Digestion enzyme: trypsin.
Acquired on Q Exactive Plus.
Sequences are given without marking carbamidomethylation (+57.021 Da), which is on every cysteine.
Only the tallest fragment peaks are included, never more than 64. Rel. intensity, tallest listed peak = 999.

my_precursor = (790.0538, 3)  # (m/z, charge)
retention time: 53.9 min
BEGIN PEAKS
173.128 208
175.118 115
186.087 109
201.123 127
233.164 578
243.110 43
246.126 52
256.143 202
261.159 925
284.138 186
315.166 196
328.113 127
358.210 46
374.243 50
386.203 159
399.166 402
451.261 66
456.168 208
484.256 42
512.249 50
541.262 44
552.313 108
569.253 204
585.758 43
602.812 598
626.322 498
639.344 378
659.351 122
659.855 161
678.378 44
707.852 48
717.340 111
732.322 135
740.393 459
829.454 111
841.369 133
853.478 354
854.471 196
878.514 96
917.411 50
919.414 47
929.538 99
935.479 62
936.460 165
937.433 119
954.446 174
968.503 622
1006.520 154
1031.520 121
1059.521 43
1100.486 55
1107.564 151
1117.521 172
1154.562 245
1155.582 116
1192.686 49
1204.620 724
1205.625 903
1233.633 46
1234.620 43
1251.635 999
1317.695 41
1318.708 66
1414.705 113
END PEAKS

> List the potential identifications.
{"SLNAPDDQLYPWDLTSTYIR": "confident"}

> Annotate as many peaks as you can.
173.128 a2; 175.118 y1; 186.087 internal NA; 201.123 b2; 256.143 internal PW-CO; 284.138 internal PW; 315.166 b3; 328.113 internal PDD; 358.210 a4; 386.203 b4; 399.166 internal PWD; 451.261 y3; 456.168 internal PDDQ; 512.249 internal PWDL; 552.313 y4; 569.253 internal PDDQL; 626.322 y10 2+; 639.344 y5; 707.852 y11 2+; 732.322 internal PDDQLY; 740.393 y6; 841.369 b8; 853.478 y7; 937.433 b9-NH3; 954.446 b9; 968.503 y8; 1100.486 b10-NH3; 1117.521 b10; 1233.633 y10-H2O; 1251.635 y10; 1414.705 y11

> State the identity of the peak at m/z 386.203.
The m/z 386.203 peak is b4, meaning the first 4 residues (SLNA), charge 1+.

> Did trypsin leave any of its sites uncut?
None were missed.

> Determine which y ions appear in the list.
y1, y3, y4, y5, y6, y7, y8, y10 and y11.